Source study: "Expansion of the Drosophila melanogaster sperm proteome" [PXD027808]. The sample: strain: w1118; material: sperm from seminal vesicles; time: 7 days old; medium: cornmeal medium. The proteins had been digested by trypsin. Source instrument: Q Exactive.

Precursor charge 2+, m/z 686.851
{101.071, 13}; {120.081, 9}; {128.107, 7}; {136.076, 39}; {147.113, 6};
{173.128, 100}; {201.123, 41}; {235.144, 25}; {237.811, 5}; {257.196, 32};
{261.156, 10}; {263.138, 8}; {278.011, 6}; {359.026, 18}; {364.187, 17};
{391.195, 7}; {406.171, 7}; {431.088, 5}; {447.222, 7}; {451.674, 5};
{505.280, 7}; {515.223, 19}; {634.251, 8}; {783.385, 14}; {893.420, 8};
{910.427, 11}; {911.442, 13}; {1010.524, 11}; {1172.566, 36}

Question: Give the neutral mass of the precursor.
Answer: M = (m/z − 1.00728) × 2 = 1371.687 Da.

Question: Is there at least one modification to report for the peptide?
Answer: No, none.

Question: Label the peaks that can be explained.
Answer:
ion	m/z
y1 +K	147.113
y2 +N	261.156
y4 +LM	505.280
y9	1172.566
b2 +TV	201.123
b3 +Y	364.187
y7-NH3	893.420
a2	173.128
int. VY-CO	235.144
int. VY	263.138
int. YVQ	391.195
int. QNY	406.171
imm Q	101.071
imm Y	136.076

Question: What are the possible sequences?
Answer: TVYVQNYLMNK, high, 99%

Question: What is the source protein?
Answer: Dynein heavy chain at 62B (Dhc62B, Q7KVA7), residues 1918 to 1928.

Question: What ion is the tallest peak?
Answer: The peak at m/z 173.128 comes from a2, that is, the first 2 residues (TV), charge 1+, minus CO.

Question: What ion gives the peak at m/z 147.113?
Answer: The signal at m/z 147.113 corresponds to y1, namely the last residue (K), charge 1+.